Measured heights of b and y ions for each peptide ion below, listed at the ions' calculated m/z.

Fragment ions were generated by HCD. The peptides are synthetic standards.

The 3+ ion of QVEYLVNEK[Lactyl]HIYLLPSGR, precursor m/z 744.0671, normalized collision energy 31
175.12	161	y1
208.62	35	y4^2+
228.13	307	b2
232.14	47	y2
265.16	7	y5^2+
319.17	99	y3
357.18	148	b3
403.23	3	y7^2+
416.23	999	y4
459.77	1	y8^2+
520.24	48	b4
528.30	115	y9^2+
529.31	326	y5
588.30	19	b9^2+
628.36	329	y10^2+
633.32	33	b5
642.39	260	y6
692.88	43	y11^2+
713.37	13	b11^2+
732.39	61	b6
749.90	369	y12^2+
799.44	353	y13^2+
805.46	756	y7
851.45	15	b13^2+
855.98	231	y14^2+
918.54	353	y8
937.51	134	y15^2+
1002.03	191	y16^2+
1051.57	25	y17^2+
1055.60	319	y9
1175.59	6	b9
1255.72	84	y10
1312.65	2	b10
1384.76	25	y11
1498.80	63	y12
1597.87	31	y13

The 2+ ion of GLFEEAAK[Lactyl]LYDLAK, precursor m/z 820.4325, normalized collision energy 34
147.11	594	y1
171.11	450	b2
218.15	599	y2
318.18	636	b3
331.23	497	y3
446.26	667	y4
447.22	94	b4
461.77	100	y7^2+
609.32	973	y5
647.30	98	b6
718.34	89	b7
722.41	999	y6
922.52	832	y7
993.56	887	y8
1064.60	933	y9
1193.64	817	y10
1322.68	400	y11
1469.75	103	y12

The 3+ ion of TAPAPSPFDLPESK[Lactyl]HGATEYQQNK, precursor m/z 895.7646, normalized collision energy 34
147.11	576	y1
173.09	637	b2
270.14	339	b3
341.18	493	b4
438.23	591	b5
525.27	999	b6
1124.53	487	y19^2+
1223.59	455	b12

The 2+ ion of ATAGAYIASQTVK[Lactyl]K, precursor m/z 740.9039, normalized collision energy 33
147.11	207	y1
173.09	219	b2
244.13	53	b3
301.15	234	b4
347.23	550	y2
372.19	190	b5
446.30	121	y3
535.25	72	b6
547.34	159	y4
675.40	54	y5
762.44	533	y6
833.47	999	y7
946.56	554	y8
1109.62	578	y9
1180.66	72	y10
1237.68	179	y11
1308.72	123	y12

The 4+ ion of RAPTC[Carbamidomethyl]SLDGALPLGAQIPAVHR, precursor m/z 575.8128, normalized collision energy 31
175.12	999	y1
213.63	47	b4^2+
290.17	140	y5^2+
312.18	176	y2
386.90	101	y11^3+
411.25	105	y3
426.25	243	b4
446.26	61	y8^2+
448.27	24	y13^3+
474.77	144	y9^2+
479.72	174	b9^2+
515.24	131	b10^2+
579.34	808	y5
579.84	578	y11^2+
636.38	145	y12^2+
673.31	304	b6
692.42	11	y6
700.41	182	y14^2+
705.36	88	b14^2+
740.88	30	b15^2+
757.93	185	y15^2+
786.39	41	b7
804.91	59	b16^2+
820.48	191	y7
891.52	60	y8
901.42	167	b8
948.54	329	y9
958.44	52	b9
988.52	27	y19^2+
1029.48	186	b10
1061.62	8	y10
1063.56	21	b21^2+
1142.56	47	b11
1158.67	222	y11

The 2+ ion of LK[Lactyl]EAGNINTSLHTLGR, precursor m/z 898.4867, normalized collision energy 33
175.12	317	y1
232.14	263	y2
314.21	875	b2
345.22	189	y3
443.25	633	b3
446.27	504	y4
583.33	497	y5
641.85	78	y12^2+
685.35	180	b6
696.42	146	y6
783.45	381	y7
798.44	101	b7
884.49	310	y8
998.54	934	y9
1111.62	318	y10
1225.66	408	y11
1282.69	725	y12
1353.72	882	y13
1482.77	999	y14

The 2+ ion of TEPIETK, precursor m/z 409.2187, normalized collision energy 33
147.11	999	y1
248.16	227	y2
294.17	56	y5^2+
377.20	115	y3
441.23	92	b4
490.29	58	y4
587.34	299	y5

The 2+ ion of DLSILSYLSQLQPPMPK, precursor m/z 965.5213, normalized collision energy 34
147.11	66	y1
229.12	150	b2
244.17	262	y2
316.15	152	b3
375.21	37	y3
429.23	51	b4
472.26	102	y4
513.28	23	y9^2+
542.32	19	b5
569.31	999	y5
629.35	11	b6
697.37	14	y6
792.41	13	b7
810.45	25	y7
938.51	30	y8
1025.54	77	y9
1138.63	30	y10
1301.69	24	y11
1388.72	38	y12
1501.81	23	y13

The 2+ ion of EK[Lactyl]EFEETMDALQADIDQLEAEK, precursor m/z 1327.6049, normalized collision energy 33
147.11	327	y1
276.16	154	y2
330.17	942	b2
347.19	519	y3
459.21	853	b3
476.24	522	y4
589.32	449	y5
606.28	169	b4
717.38	573	y6
832.40	716	y7
945.49	595	y8
1060.52	568	y9
1131.55	999	y10
1259.61	661	y11
1372.70	545	y12
1443.73	408	y13
1558.76	345	y14
1689.80	273	y15
1790.85	189	y16

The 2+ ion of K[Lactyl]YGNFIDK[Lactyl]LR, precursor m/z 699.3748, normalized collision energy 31
175.12	735	y1
288.20	999	y2
364.19	118	b2
398.21	23	b6^2+
421.21	135	b3
455.72	45	b7^2+
488.32	70	y3
535.25	29	b4
555.78	16	b8^2+
599.32	13	y9^2+
603.35	193	y4
716.43	201	y5
863.50	73	y6
910.43	54	b7
977.54	67	y7
1034.56	617	y8
1110.55	4	b8
1197.63	144	y9

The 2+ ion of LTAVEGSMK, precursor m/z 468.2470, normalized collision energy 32
147.11	100	y1
215.14	356	b2
278.15	70	y2
286.18	40	b3
325.66	23	y6^2+
361.18	2	y7^2+
365.19	42	y3
411.70	21	y8^2+
422.21	221	y4
514.29	4	b5
551.25	306	y5
650.32	366	y6
658.34	8	b7
721.35	999	y7
789.38	4	b8
822.40	482	y8

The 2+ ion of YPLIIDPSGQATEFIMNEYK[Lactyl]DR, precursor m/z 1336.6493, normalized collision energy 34
175.12	297	y1
261.12	798	b2
290.15	39	y2
374.21	999	b3
487.29	443	b4
490.26	72	y3
600.38	71	b5
653.33	219	y4
715.40	235	b6
782.37	94	y5
896.41	170	y6
979.45	18	y16^2+
1027.45	263	y7
1140.54	119	y8
1287.60	207	y9
1416.65	126	y10
1517.69	145	y11
1588.73	145	y12
1716.79	36	y13
1773.81	65	y14
1860.84	44	y15
1957.90	538	y16

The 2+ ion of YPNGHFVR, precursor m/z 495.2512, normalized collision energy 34
175.12	404	y1
261.12	90	b2
274.19	90	y2
279.66	72	y4^2+
308.17	57	y5^2+
365.19	145	y6^2+
375.17	18	b3
413.72	939	y7^2+
421.26	246	y3
558.31	181	y4
569.25	15	b5
615.34	540	y5
729.38	999	y6
826.43	423	y7